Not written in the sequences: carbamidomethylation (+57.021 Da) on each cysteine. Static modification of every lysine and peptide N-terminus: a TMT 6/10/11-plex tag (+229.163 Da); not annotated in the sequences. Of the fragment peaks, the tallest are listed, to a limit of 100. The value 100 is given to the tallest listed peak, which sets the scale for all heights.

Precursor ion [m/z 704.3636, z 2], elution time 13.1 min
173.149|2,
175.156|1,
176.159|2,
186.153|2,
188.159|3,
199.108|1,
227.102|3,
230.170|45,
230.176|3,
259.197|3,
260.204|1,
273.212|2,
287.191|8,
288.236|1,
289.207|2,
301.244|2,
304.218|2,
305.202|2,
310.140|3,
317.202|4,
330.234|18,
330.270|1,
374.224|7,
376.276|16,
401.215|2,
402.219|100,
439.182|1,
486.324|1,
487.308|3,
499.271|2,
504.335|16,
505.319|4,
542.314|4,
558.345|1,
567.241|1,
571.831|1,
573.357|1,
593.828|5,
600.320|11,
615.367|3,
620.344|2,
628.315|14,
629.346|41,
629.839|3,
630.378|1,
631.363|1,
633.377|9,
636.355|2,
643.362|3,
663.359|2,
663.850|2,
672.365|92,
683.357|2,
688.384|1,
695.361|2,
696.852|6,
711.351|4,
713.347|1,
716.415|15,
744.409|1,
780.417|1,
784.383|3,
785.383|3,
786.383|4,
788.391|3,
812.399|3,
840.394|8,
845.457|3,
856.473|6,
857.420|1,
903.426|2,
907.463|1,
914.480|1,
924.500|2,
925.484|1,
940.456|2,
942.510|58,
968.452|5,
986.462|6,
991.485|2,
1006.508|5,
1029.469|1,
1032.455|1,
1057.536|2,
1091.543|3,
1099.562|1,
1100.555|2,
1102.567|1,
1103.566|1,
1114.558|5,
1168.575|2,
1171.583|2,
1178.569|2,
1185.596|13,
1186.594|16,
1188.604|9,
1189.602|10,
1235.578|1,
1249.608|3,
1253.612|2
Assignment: GDPEM(ox)EQK
P(correct): 99%
Modifications: oxidation on M5
Formula: C53[13C]8H100N12[15N]2O21S
Calculated monoisotopic mass: 1406.7117 Da
Mass error: +0.7 ppm
Matched intensity: 63%
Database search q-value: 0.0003
Source protein: Phosphoribosylformylglycinamidine synthase (Pfas, D4AB17)
Species: Rattus norvegicus
Precursor neutral mass: 1406.713 Da
Assignments:
  376.276 y1 +K
  504.335 y2 +Q
  633.377 y3 +E
  780.417 y4 +M(ox)
  1006.508 y6 +PE
  287.191 b1 +G
  402.219 b2 +D
  499.271 b3 +P
  628.315 b4 +E
  1032.455 b7 +M(ox)EQ
  486.324 y2-H2O
  487.308 y2-NH3
  615.367 y3-H2O
  716.415 y4-CH4SO
  845.457 y5-CH4SO
  942.510 y6-CH4SO
  1057.536 y7-CH4SO
  711.351 b5-CH4SO
  840.394 b6-CH4SO
  968.452 b7-CH4SO
  259.197 a1
  374.224 a2
  600.320 a4
  672.365 prec-CH4SO^2+
  695.361 prec-H2O^2+
  230.170 whole tag
Likely co-fragmented peptide: SPSEGTDEK, charge 2, m/z 704.37; its peaks: y2 505.319, y3 620.344, b7 903.426, y6 907.463, y8 1091.543

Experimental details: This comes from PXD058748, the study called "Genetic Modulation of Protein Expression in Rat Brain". Taxon: Rattus norvegicus. Recorded for this sample: material: whole brain. The digestion used trypsin. The mass spectrometer used was Orbitrap Fusion, with HCD as the fragmentation method.